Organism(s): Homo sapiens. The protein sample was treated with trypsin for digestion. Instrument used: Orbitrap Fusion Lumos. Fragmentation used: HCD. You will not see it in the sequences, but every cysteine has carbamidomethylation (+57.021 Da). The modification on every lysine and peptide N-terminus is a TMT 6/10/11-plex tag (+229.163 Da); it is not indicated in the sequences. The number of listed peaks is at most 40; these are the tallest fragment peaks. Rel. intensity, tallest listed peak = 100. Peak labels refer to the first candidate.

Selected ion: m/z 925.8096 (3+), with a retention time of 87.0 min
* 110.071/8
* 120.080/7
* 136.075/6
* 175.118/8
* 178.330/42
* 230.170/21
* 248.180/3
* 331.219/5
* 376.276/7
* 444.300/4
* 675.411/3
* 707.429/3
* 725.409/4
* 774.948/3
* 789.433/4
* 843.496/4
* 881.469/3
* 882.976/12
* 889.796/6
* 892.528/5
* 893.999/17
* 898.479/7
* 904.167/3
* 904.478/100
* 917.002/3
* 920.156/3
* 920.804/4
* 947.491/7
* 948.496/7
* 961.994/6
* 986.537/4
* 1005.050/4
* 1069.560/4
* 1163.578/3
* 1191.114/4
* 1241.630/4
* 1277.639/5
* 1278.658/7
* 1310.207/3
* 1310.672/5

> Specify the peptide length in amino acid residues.
The peptide has 20 residues.

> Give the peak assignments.
* 175.118 = y1
* 230.170 = intact tag
* 331.219 = b1
* 444.300 = b2
* 725.409 = b9++
* 774.948 = b10++
* 789.433 = b5
* 882.976 = b12++
* 904.478 = b6
* 948.496 = b13++
* 1005.050 = b14++
* 1069.560 = b15-H2O++

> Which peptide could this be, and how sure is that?
TIMVDDSKTVTDMLM(ox)TICAR, 0.90; alternatively TIMVDDSKTVTDM(ox)LMTICAR, 0.10

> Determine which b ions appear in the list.
b1, b2, b5, b6, b9, b10, b12, b13 and b14.

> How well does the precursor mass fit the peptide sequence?
The mass error is -0.8 ppm, as the calculated m/z is 925.8104.

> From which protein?
Talin-1 (TLN1, Q9Y490), residues 99 to 118.

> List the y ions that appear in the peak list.
y1.